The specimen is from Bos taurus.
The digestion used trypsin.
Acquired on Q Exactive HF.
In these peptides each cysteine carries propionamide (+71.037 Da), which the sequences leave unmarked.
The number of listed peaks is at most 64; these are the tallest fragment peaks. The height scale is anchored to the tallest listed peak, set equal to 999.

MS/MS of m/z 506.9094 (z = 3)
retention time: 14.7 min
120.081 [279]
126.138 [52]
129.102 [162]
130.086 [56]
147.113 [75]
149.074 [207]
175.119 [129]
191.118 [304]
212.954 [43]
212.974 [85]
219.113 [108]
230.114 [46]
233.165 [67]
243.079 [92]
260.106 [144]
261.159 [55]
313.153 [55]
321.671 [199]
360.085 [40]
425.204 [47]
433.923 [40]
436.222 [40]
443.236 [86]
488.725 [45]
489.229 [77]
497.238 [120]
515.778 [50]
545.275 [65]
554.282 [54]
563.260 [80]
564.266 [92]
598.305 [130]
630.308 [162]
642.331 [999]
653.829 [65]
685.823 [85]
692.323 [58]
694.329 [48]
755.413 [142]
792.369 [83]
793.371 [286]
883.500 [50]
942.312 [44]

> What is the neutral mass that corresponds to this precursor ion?
1517.706 Da, found by subtracting 1.00728 from the m/z and multiplying the difference by 3.

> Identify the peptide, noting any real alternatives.
MQNDM(ox)KLPQNQR
Confidence: 99%
Alternatives: none in contention

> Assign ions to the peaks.
y5 at 642.33 | y5^2 at 321.67 | y10^2 at 630.31 | b2 at 260.11 | y6 at 755.41 | y1 at 175.12 | b2-NH3 at 243.08 | y11-NH3^2 at 685.82 | y4 at 545.28 | y5-NH3^2 at 313.15 | y8^2 at 515.78 | y7 at 883.50 | y11^2 at 694.33

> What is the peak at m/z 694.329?
The ion y11^2 gives the peak at m/z 694.329; it corresponds to the last 11 residues (QNDMKLPQNQR), charge 2+.

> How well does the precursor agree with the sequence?
The error is -1.0 ppm, given a calculated m/z of 506.9099.